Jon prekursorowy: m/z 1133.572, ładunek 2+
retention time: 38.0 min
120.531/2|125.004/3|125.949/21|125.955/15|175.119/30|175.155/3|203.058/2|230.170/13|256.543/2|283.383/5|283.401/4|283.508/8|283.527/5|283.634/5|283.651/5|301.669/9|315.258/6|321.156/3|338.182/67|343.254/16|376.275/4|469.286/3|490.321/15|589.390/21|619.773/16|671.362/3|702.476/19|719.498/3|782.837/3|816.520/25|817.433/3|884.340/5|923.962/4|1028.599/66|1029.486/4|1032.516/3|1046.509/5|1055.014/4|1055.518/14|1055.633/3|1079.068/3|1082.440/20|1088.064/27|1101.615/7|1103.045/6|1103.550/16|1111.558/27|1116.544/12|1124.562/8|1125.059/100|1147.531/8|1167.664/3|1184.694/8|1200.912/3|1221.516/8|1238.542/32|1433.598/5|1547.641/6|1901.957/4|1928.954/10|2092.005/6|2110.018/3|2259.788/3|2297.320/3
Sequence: [+229.1629]-IFVINPDRPTPC[+57.0215]C[+57.0215]EYR, very strong, 99%
Monoisotopic mass: 2265.1237 Da
Matched intensity: 67%
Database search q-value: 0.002
Protein match: Carbon starvation protein A (DQK91_07915, A0A6P1ZIV6)
Protein's organism: Oceanidesulfovibrio marinus
Measured neutral mass: 2265.129 Da
Residues whose order the peaks leave open: P6-D7, P9-T10, P11-E14
Interpreted peaks:
175.119,y1 +R
338.182,y2 +Y
884.340,y6
1082.440,y8 +PT
1238.542,y9 +R
619.773,y9²⁺
782.837,y12²⁺ +NPD
343.254,b1 +[+229.1629]-I
490.321,b2 +F
589.390,b3 +V
702.476,b4 +I
816.520,b5 +N
1028.599,b7 +PD
1184.694,b8 +R
1928.954,b14
2092.005,b15 +Y
1046.509,b15²⁺
321.156,y2-NH3
1221.516,y9-NH3
1433.598,y11-NH3
1547.641,y12-NH3
1167.664,b8-NH3
315.258,a1
1124.562,prec-H2O²⁺
1125.059,prec-NH3²⁺
230.170,whole tag

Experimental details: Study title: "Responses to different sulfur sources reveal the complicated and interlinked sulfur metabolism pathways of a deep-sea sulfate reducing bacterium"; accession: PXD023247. The sample was prepared from Oceanidesulfovibrio marinus. Protein digestion was performed with trypsin. Fragmentation: HCD; instrument: Q Exactive Plus.